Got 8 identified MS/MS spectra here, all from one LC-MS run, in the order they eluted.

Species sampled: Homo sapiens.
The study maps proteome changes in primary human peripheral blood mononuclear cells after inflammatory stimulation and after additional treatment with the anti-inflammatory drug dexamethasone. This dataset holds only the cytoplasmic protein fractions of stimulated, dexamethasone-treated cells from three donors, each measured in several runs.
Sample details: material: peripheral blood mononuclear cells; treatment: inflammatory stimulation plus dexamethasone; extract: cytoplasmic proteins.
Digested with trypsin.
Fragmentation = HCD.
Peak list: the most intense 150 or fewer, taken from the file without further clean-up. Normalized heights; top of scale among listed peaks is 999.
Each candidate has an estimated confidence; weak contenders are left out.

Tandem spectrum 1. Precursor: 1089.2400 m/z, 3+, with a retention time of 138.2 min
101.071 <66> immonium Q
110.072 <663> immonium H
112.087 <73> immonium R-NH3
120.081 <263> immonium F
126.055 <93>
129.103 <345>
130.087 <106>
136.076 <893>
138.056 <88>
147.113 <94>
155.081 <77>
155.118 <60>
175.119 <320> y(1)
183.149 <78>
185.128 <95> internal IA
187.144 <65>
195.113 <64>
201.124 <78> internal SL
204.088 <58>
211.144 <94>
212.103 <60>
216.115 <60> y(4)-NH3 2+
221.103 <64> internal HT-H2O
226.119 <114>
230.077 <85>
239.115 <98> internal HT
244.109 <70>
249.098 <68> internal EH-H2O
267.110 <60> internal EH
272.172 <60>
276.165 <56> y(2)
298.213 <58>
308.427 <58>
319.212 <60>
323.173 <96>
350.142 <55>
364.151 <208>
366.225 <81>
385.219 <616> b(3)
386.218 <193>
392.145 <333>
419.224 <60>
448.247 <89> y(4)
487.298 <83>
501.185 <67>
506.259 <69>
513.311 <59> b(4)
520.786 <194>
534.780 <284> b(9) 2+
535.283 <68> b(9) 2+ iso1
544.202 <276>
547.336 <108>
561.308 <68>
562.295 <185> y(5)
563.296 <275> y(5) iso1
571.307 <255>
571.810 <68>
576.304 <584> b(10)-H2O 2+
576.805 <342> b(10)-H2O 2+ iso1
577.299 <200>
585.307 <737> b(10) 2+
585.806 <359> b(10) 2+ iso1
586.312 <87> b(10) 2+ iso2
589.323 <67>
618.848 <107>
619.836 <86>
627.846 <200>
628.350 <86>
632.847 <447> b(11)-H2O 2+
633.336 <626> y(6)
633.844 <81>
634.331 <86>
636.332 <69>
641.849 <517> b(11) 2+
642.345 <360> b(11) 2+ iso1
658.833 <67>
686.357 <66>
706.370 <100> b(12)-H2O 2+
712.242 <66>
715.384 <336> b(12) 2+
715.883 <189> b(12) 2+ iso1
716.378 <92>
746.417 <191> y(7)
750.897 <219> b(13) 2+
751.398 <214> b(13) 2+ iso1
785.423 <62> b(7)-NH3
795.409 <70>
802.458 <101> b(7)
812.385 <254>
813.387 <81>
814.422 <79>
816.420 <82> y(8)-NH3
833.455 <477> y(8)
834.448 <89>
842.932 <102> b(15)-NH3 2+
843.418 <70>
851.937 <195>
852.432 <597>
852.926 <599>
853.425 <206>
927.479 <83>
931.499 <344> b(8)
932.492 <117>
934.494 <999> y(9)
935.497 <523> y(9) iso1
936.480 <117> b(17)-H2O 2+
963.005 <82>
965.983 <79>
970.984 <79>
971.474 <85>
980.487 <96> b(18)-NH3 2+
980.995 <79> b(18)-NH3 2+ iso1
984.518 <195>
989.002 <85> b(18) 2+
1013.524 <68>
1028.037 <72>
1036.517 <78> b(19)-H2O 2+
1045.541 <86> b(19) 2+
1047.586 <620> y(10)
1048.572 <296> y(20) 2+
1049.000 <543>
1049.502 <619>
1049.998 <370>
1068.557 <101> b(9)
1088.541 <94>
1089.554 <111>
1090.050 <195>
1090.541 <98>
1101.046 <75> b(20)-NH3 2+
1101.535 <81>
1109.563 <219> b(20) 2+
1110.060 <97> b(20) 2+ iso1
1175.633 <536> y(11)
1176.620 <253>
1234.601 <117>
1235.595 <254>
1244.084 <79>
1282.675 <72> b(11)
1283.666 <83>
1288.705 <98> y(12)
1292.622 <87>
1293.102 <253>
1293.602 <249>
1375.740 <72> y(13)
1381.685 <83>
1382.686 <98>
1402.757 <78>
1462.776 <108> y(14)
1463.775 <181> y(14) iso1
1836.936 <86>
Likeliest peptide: RLDKFAAEHTIFASNTSSLQITSIANATTR selected as M+1 (90%)
Modifications: none
Calculated monoisotopic mass: 3263.6899 Da
Matched intensity: 53%
Cleavages seen: 22 of 29
Taxon: Homo sapiens
Precursor neutral mass: 3264.698 Da (M+1 peak)

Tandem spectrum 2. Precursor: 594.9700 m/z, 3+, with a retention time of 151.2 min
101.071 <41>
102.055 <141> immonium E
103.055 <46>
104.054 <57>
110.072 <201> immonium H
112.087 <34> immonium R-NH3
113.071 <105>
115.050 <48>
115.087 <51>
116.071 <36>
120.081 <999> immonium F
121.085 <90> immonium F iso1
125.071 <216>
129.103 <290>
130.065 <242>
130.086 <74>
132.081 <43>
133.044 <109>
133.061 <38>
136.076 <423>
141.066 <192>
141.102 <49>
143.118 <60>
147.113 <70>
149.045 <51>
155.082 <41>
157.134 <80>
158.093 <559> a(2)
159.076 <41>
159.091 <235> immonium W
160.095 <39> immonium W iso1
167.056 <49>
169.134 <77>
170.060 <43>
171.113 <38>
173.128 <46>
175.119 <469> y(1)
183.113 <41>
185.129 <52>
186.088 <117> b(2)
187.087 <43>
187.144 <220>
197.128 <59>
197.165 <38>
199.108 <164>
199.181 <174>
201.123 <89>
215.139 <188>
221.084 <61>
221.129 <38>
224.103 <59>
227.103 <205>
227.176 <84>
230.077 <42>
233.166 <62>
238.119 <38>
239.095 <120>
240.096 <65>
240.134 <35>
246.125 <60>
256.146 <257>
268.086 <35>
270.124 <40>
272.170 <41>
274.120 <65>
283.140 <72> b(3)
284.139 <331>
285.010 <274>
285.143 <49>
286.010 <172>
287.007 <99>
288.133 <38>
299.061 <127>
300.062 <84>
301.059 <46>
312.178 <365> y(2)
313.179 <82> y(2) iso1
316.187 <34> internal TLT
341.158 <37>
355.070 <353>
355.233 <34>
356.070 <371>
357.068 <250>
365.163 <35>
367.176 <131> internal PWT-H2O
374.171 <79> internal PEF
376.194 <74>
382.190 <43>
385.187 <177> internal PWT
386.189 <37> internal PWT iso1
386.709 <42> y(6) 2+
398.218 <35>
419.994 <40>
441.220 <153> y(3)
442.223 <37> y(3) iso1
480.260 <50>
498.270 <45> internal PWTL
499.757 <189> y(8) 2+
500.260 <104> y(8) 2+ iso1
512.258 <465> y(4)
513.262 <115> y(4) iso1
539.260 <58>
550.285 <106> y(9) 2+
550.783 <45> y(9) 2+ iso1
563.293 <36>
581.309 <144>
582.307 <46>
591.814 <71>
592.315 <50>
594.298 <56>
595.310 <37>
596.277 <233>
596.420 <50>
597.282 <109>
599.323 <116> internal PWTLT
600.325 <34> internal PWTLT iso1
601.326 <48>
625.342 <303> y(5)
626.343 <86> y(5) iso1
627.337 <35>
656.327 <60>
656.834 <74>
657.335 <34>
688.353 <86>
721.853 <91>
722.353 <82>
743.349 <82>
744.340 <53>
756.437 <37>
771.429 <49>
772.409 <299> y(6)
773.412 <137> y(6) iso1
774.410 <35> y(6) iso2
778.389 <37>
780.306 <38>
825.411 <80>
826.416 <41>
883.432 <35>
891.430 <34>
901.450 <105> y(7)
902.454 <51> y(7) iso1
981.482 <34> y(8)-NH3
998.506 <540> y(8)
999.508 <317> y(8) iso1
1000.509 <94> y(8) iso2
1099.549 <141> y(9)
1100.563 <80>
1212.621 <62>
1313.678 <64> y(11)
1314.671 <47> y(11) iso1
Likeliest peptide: NAPWTLTPEFLAEHR selected as M+1 (90%)
Modifications: none
Calculated monoisotopic mass: 1780.8897 Da
Matched intensity: 44%
Cleavages seen: 12 of 14
Taxon: Homo sapiens
Precursor neutral mass: 1781.888 Da (M+1 peak)

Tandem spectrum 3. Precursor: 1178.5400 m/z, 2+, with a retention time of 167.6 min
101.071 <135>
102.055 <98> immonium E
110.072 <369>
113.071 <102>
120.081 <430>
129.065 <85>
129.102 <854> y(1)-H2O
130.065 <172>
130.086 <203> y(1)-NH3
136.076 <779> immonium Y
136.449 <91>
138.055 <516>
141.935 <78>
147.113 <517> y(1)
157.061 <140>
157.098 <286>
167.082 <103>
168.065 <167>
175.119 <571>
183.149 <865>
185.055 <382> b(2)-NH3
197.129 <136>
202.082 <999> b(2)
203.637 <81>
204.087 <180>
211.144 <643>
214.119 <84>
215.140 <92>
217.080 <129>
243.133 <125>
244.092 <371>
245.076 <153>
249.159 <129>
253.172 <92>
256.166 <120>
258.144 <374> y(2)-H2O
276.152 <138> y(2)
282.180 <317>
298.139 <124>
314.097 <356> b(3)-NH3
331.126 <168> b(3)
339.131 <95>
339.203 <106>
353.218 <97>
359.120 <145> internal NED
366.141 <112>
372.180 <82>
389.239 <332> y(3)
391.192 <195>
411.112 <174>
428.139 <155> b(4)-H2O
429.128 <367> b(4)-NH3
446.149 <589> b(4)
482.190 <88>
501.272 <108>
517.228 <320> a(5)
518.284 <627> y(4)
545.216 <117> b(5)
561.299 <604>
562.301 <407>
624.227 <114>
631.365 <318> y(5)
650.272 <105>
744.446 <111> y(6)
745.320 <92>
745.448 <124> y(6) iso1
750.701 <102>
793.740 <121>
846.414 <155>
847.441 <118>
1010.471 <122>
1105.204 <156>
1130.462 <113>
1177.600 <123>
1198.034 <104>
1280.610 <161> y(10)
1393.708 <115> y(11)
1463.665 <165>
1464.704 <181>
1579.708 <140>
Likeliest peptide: SNEDVNSSELDEEYLIELEK selected as M+1 (85%); alternatively something else (15%)
Modifications: none
Calculated monoisotopic mass: 2354.0649 Da
Matched intensity: 43%
Cleavages seen: 12 of 19
Taxon: Homo sapiens
Precursor neutral mass: 2355.065 Da (M+1 peak)

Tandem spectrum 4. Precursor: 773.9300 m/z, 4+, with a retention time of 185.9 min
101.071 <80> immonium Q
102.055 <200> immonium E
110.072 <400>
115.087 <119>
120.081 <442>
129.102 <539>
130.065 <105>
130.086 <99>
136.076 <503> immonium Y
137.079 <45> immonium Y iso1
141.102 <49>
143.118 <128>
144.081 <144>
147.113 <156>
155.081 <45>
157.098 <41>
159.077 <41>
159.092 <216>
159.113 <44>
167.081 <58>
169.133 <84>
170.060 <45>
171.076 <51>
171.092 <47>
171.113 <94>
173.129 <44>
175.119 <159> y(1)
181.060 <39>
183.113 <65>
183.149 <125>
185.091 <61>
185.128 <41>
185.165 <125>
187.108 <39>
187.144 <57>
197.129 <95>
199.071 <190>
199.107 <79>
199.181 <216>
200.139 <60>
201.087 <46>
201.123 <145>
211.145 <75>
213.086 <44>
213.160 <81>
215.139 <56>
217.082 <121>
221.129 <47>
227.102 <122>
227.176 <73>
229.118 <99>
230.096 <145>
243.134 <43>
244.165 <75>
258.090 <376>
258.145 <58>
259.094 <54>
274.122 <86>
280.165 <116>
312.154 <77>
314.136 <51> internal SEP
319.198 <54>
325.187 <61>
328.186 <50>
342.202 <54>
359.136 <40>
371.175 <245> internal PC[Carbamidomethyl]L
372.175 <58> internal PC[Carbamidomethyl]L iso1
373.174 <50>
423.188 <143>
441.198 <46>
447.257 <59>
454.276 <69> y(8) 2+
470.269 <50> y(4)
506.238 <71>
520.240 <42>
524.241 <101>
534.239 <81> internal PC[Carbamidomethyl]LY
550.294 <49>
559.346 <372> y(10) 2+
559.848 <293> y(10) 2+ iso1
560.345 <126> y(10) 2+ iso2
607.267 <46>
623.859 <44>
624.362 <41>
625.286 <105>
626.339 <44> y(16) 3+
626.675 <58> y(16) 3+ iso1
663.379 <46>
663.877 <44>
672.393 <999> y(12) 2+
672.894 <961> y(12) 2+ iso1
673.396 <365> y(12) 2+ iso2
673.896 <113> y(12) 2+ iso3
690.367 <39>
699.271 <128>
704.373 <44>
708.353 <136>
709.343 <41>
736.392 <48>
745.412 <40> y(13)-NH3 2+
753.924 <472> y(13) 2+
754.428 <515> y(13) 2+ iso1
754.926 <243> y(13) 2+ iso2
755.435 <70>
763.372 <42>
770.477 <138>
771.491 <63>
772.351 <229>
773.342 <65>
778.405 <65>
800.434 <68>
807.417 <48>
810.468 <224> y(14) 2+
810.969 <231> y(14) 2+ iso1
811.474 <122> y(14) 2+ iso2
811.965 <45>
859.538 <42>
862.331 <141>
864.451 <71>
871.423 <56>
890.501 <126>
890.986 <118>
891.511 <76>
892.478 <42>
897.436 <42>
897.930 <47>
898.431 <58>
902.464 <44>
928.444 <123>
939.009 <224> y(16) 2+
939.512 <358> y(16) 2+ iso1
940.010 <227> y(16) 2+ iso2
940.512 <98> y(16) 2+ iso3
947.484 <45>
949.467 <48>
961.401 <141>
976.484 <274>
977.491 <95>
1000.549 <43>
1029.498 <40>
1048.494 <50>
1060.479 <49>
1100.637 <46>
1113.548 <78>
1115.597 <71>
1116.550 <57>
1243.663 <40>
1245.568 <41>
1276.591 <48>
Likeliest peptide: [Acetyl]-PRPLPRQLSEPC[Carbamidomethyl]LYPEPLPALRPTPR (90%)
Modifications: acetylation on the N-terminus and carbamidomethylation on C12
Calculated monoisotopic mass: 3091.6753 Da
Matched intensity: 42%
Cleavages seen: 8 of 25
Taxon: Homo sapiens
Precursor neutral mass: 3091.691 Da

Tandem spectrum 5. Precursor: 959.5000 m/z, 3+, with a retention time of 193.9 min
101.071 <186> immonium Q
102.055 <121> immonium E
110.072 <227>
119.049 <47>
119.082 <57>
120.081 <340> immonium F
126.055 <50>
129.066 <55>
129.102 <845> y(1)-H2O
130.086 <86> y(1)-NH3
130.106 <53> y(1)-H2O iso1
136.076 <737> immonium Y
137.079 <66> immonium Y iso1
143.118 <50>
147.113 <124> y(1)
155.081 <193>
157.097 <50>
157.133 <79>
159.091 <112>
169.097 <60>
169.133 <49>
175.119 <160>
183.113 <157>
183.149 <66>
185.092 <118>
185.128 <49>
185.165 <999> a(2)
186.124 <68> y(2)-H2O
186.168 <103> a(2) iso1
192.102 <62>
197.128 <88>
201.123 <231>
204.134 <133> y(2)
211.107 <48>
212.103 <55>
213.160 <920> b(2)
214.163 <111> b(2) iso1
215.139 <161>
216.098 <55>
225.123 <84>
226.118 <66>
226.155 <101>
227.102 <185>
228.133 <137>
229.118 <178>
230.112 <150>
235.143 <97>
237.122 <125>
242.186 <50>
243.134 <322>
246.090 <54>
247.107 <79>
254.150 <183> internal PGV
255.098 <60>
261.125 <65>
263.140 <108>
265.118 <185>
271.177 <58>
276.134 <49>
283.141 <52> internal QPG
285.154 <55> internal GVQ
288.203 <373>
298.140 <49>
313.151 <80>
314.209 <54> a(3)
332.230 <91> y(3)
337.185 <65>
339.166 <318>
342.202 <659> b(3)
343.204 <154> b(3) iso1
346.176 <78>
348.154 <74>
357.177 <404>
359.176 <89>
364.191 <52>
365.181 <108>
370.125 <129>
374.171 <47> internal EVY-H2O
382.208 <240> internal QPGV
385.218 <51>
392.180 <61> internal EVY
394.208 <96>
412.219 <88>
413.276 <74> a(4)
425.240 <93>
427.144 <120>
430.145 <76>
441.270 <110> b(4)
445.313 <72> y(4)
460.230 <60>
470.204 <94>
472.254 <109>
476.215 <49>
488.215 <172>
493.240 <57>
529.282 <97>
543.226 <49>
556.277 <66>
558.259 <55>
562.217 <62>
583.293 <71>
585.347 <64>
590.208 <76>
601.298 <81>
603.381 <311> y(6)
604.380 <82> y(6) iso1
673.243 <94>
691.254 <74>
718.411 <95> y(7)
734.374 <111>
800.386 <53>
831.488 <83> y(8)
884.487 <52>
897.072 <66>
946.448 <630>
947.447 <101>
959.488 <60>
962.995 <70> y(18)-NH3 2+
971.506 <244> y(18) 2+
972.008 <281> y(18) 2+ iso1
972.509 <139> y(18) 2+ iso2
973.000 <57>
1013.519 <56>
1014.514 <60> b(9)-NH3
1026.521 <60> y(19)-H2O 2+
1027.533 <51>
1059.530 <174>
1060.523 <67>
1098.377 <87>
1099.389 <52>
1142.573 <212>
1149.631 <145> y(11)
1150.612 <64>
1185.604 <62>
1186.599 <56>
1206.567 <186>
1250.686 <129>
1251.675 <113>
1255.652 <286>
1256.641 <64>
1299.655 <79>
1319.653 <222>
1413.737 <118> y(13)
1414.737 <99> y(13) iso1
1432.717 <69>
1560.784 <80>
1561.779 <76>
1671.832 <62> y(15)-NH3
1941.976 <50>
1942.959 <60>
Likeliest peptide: VLEVYTTQPGVQFYTGNFLDGTLKGK selected as M+1 (85%); alternatively something else (15%)
Modifications: none
Calculated monoisotopic mass: 2874.4804 Da
Matched intensity: 43%
Cleavages seen: 13 of 25
Taxon: Homo sapiens
Precursor neutral mass: 2875.478 Da (M+1 peak)

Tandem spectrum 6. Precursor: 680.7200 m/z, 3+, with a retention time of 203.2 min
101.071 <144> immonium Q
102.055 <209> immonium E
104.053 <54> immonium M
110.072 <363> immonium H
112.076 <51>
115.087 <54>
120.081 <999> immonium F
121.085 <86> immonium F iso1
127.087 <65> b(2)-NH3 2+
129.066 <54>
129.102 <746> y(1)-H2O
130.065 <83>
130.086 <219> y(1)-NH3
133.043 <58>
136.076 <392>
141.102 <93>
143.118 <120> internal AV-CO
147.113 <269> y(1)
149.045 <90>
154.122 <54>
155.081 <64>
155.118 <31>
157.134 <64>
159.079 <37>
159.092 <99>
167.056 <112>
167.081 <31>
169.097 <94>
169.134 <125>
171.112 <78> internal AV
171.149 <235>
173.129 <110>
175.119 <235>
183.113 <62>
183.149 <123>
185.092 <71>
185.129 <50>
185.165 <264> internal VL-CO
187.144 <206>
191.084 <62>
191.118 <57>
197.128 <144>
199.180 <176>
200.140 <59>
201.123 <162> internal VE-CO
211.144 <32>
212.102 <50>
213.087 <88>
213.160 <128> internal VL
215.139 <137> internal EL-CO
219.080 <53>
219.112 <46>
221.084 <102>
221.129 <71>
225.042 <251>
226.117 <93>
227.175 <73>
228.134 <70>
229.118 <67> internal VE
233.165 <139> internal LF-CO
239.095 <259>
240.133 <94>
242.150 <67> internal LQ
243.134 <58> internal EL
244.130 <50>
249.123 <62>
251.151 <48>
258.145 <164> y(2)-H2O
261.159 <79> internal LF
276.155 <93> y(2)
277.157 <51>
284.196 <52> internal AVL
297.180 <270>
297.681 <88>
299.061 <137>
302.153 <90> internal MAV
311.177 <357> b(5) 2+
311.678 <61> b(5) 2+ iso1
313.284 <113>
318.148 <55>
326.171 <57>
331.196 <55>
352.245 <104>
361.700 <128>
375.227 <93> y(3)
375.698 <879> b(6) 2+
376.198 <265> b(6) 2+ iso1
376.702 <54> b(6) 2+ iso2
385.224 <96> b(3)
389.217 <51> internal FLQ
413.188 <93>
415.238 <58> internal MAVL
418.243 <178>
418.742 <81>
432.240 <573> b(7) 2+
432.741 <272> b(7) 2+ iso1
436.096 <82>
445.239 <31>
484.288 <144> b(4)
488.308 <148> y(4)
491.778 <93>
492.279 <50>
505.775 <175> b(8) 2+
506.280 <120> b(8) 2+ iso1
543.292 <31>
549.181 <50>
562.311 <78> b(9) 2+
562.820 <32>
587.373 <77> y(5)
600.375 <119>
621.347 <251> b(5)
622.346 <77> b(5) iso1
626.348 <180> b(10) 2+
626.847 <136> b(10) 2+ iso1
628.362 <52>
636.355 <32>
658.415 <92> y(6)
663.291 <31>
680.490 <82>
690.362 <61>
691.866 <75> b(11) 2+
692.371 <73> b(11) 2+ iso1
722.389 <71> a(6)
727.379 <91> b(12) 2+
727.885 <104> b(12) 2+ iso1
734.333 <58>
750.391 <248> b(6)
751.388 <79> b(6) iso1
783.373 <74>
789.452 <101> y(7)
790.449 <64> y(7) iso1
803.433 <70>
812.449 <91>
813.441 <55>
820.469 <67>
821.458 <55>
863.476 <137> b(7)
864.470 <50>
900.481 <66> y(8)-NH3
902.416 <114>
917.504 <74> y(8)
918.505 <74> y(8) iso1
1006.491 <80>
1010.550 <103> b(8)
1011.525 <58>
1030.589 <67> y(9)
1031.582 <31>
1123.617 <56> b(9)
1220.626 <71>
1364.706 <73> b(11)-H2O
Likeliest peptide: IRDVHELFLQMAVLVEK (90%)
Modifications: none
Calculated monoisotopic mass: 2039.1238 Da
Matched intensity: 58%
Cleavages seen: 14 of 16
Taxon: Homo sapiens
Precursor neutral mass: 2039.138 Da

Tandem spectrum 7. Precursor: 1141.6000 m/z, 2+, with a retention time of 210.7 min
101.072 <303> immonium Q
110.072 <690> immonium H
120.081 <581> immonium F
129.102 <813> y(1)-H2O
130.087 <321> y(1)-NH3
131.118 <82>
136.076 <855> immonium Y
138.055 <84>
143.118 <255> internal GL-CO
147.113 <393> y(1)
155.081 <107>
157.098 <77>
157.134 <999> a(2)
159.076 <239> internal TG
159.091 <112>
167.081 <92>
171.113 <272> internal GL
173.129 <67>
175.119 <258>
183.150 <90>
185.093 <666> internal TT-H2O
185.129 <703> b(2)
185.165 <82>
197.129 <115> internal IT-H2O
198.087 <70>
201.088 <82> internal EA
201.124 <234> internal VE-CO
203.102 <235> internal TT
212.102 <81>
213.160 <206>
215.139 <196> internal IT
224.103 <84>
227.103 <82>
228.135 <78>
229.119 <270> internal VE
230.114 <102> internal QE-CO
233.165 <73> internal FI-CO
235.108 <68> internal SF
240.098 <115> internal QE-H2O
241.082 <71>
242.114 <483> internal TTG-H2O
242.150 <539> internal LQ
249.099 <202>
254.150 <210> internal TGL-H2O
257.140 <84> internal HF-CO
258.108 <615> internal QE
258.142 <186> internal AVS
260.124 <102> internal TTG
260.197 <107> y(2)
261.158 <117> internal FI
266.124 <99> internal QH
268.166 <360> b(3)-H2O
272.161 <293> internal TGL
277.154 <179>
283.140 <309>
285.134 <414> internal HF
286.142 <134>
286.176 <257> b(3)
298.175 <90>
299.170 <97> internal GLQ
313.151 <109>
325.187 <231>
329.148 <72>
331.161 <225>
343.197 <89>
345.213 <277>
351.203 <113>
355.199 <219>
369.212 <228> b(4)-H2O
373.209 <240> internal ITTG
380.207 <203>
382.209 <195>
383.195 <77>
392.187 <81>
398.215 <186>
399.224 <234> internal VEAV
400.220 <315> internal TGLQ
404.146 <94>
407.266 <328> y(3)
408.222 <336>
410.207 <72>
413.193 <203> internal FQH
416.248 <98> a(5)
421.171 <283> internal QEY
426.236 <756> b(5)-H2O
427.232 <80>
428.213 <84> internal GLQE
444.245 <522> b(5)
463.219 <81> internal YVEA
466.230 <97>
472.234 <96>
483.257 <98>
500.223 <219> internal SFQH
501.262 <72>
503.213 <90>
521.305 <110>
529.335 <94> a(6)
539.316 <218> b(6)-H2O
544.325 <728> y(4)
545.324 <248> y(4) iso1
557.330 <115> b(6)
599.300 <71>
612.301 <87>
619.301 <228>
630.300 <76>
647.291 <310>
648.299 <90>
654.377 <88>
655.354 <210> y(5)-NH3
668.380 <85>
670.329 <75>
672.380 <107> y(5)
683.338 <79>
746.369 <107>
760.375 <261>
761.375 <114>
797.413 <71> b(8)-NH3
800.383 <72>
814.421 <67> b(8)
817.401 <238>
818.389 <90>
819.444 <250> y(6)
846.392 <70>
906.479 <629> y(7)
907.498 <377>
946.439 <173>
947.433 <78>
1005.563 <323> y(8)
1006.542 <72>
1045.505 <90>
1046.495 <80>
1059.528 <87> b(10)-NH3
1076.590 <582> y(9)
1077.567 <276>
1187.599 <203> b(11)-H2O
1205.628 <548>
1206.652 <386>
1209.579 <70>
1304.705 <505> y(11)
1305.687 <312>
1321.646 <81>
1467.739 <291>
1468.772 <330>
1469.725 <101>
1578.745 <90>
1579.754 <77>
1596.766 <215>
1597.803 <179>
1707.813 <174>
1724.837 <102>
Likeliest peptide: AITTGLQEYVEAVSFQHFIK selected as M+1 (90%)
Modifications: none
Calculated monoisotopic mass: 2280.1790 Da
Matched intensity: 63%
Cleavages seen: 15 of 19
Taxon: Homo sapiens
Precursor neutral mass: 2281.185 Da (M+1 peak)

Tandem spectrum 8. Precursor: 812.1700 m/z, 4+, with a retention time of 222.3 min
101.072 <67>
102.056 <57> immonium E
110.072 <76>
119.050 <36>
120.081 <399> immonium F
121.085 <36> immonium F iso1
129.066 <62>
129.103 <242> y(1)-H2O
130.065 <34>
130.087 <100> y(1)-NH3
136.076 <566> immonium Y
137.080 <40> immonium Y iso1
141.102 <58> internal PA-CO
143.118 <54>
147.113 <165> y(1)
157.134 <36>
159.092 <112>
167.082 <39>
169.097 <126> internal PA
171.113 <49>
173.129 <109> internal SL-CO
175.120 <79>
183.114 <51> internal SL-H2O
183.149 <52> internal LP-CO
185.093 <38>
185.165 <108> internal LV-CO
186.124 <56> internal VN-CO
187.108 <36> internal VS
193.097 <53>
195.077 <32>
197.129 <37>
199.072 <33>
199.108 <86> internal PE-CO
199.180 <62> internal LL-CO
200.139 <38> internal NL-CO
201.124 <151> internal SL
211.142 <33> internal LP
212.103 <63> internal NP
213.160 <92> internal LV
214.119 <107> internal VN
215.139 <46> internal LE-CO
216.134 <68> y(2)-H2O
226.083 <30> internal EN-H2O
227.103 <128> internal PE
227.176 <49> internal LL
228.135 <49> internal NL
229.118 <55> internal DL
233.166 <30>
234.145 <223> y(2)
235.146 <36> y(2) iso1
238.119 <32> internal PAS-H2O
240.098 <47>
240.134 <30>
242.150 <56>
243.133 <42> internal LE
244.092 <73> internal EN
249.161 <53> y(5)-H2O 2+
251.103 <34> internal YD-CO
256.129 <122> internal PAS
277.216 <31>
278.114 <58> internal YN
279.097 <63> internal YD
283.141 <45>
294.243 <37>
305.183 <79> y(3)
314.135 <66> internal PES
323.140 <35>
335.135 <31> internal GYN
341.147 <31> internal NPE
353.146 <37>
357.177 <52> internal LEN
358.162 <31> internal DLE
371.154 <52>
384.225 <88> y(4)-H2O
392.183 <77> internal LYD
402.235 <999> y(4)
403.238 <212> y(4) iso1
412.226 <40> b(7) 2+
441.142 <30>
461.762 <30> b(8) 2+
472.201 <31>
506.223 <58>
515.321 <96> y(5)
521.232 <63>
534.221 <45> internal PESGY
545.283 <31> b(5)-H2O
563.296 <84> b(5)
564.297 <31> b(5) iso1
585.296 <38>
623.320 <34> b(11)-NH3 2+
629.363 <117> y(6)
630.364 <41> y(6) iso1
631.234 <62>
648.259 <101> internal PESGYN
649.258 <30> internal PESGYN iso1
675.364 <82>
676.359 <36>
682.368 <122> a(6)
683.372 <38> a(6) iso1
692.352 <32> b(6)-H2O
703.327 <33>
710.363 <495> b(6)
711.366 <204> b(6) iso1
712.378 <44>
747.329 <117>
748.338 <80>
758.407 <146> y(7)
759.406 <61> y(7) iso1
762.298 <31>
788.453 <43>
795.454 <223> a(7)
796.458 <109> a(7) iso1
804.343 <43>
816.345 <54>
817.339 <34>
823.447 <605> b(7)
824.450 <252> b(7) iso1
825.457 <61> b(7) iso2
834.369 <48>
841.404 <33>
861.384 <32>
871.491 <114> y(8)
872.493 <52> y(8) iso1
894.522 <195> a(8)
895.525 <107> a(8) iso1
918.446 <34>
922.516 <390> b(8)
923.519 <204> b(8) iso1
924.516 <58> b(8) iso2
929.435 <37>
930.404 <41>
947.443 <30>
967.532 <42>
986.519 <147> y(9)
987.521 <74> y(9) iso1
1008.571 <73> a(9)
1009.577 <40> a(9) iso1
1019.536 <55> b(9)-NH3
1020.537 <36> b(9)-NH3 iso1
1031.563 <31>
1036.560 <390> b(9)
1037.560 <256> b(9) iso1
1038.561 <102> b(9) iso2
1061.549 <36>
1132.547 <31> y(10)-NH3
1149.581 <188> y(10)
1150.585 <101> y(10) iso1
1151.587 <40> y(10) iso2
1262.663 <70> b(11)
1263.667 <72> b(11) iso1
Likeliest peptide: RVYGSFLVNPESGYNVSLLYDLENLPASK selected as M+1 (90%)
Modifications: none
Calculated monoisotopic mass: 3243.6452 Da
Matched intensity: 82%
Cleavages seen: 16 of 28
Taxon: Homo sapiens
Precursor neutral mass: 3244.651 Da (M+1 peak)